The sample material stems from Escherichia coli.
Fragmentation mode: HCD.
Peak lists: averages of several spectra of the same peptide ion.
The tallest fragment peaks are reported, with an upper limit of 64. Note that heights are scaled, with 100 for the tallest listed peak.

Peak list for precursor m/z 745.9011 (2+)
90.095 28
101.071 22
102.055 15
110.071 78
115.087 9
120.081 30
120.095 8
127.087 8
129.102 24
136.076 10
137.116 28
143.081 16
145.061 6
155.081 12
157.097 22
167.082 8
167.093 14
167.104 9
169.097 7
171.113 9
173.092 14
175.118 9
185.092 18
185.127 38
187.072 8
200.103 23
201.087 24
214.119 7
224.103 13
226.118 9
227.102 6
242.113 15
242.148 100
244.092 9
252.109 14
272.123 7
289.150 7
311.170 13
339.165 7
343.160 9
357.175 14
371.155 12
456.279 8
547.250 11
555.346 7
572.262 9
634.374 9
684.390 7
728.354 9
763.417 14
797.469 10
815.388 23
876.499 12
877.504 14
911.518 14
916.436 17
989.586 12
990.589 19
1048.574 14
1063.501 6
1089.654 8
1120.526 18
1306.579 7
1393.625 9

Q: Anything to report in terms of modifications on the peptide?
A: Yes. Reportable: a heavy SILAC label on R14.

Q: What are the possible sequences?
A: AAATQHNLEVLASR[+10.0083], probability 0.99

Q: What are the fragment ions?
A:
ion	m/z
imm Q	101.071
imm E	102.055
imm H	110.071
a2	115.087
b2	143.081
y1	185.127
b3	214.119
NLE-H2O internal	339.165
NLE internal	357.175
y4	456.279
y5	555.346
y6	684.390
y7	797.469
y8	911.518
y9	1048.574